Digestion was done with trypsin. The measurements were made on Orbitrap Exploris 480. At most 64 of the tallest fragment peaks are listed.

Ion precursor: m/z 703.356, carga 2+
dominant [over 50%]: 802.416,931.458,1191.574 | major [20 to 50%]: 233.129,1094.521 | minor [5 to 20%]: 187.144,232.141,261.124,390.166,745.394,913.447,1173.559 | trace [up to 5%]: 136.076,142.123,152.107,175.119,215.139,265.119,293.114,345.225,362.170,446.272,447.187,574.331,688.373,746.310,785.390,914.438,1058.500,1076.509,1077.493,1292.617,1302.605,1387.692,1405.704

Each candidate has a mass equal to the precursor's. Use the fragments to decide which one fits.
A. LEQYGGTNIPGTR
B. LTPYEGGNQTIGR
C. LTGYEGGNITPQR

B fits best.

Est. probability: 0.99
Fragment assignments: imm. Y 136.076 | y1+ 175.119 | a2+ 187.144 | b2+ 215.139 | y2+ 232.141 | internal PY-CO 233.129 | internal PY 261.124 | internal YE-CO 265.119 | internal YE 293.114 | y3+ 345.225 | internal TPY 362.170 | internal PYE 390.166 | y4+ 446.272 | internal PYEG 447.187 | y5+ 574.331 | y6+ 688.373 | y7+ 745.394 | y8-NH3+ 785.390 | y8+ 802.416 | y9-H2O+ 913.447 | y9-NH3+ 914.438 | y9+ 931.458 | y10-H2O+ 1076.509 | y10-NH3+ 1077.493 | y10+ 1094.521 | y11-H2O+ 1173.559 | y11+ 1191.574 | y12+ 1292.617 | parent+ 1405.704